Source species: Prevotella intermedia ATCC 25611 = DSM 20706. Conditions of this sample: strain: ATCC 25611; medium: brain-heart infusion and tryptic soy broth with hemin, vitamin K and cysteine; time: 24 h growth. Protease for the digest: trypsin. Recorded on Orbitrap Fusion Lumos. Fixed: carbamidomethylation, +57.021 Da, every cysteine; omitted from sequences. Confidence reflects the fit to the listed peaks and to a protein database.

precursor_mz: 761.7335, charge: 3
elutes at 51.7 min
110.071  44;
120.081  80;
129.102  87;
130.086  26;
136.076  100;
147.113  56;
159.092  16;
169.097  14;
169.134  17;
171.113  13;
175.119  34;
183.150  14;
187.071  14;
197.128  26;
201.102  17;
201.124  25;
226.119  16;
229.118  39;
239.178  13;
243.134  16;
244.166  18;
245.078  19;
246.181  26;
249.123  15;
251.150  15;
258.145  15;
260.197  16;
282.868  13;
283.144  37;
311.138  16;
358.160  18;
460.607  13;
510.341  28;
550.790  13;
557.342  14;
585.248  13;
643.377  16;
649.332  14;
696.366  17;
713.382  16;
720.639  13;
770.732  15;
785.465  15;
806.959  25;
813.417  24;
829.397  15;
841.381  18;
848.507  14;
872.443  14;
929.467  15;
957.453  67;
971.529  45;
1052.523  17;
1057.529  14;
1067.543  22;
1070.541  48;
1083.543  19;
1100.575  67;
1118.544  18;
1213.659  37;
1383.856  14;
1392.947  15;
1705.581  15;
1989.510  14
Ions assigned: 147.113 = y1 +K, 260.197 = y2 +L, 510.341 = y4 +HL, 785.465 = y6 +FQ, 971.529 = y8 +DA, 1100.575 = y9 +E, 550.790 = y9^2, 1213.659 = y10 +I, 229.118 = b2 +ID, 358.160 = b3 +E, 829.397 = b7, 957.453 = b8 +Q, 1070.541 = b9 +I, 129.102 = y1-18, 130.086 = y1-17, 1083.543 = y9-17, 1052.523 = b9-18, 201.124 = a2, 187.071 = internal DA, 243.134 = internal IE, 245.078 = internal DE, 251.150 = internal HL, 258.145 = internal KE, 110.071 = imm. H, 120.081 = imm. F
Best match: IDEVKEDQIIEDAFQHLLK - confident, 99%
Mods: none; Chemical formula: C102H163N25O34; Bond coverage: 11 of 18; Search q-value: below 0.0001; Stretches of unproven order: I1-D2, V4-D7, D12-A13, F14-Q15, H16-L17